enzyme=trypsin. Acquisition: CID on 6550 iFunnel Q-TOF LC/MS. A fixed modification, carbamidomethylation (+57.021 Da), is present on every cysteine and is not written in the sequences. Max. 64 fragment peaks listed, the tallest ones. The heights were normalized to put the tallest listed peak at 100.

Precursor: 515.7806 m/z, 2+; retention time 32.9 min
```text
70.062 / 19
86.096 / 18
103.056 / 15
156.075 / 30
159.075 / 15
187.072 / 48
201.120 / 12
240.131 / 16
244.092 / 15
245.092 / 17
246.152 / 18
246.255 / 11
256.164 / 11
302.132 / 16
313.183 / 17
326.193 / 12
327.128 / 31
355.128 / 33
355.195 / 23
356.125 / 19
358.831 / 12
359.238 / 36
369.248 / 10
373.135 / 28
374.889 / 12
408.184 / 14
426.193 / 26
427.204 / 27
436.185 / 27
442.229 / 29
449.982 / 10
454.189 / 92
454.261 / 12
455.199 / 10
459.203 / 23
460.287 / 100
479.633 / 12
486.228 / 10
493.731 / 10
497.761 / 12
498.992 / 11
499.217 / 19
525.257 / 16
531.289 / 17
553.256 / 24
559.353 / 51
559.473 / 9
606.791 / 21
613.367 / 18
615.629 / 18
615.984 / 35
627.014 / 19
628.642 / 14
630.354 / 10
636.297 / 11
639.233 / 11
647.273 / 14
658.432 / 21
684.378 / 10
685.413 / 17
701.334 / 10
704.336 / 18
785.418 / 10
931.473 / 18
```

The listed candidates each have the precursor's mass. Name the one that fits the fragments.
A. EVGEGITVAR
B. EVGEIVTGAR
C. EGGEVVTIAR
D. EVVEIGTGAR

C, that is, EGGEVVTIAR.

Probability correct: 0.99
Peak identities:
| m/z | ion |
|---|---|
| 460.287 | y(4) |
| 454.189 | b(5)-H2O |
| 559.353 | y(5) |
| 187.072 | b(2) |
| 359.238 | y(3) |
| 355.128 | b(4)-H2O |
| 373.135 | b(4) |
| 553.256 | b(6)-H2O |
| 658.432 | y(6) |
| 86.096 | Imm-L/I |
| 246.152 | y(2) |
| 244.092 | b(3) |
| 159.075 | a(2) |
| 785.418 | b(8) |